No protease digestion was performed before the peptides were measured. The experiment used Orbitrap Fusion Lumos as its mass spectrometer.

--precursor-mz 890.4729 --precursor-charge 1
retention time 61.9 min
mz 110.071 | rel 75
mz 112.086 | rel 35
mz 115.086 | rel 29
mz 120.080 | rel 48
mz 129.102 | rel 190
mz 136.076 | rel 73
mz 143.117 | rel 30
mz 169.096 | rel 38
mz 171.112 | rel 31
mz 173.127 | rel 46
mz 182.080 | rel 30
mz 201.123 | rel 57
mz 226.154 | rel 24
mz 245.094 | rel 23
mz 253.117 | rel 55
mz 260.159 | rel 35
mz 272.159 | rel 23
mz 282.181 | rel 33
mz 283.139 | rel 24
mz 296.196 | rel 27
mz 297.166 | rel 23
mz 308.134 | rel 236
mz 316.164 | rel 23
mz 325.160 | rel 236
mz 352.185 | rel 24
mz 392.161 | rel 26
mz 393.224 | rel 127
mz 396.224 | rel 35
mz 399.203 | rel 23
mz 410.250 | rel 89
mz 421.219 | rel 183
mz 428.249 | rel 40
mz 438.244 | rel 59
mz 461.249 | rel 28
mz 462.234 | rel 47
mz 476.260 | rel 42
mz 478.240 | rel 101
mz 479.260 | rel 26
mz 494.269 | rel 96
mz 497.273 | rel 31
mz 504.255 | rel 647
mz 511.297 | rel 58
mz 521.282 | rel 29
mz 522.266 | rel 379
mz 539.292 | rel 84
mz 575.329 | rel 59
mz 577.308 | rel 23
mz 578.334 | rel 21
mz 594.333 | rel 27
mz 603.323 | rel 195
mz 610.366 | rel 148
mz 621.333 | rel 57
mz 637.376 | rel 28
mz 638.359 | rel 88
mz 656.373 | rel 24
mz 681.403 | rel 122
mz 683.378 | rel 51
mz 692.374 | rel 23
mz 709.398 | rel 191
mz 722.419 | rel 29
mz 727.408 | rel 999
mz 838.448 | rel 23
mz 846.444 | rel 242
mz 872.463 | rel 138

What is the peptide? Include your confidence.
1) (pyro)-QGRLTVAY (confident)

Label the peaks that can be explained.
522.266 is b5-NH3, 325.160 is b3, 709.398 is b7, 421.219 is b4-NH3, 610.366 is a6, 872.463 is precursor-H2O, 681.403 is a7, 410.250 is a4, 638.359 is b6, 539.292 is b5, 136.076 is Y immonium, 438.244 is b4, 511.297 is a5, 621.333 is b6-NH3, 253.117 is y2, 112.086 is R-NH3 immonium, 182.080 is y1, 521.282 is b5-H2O, 722.419 is y6, 352.185 is y3, 692.374 is b7-NH3, 272.159 is internal TVA, 297.166 is a3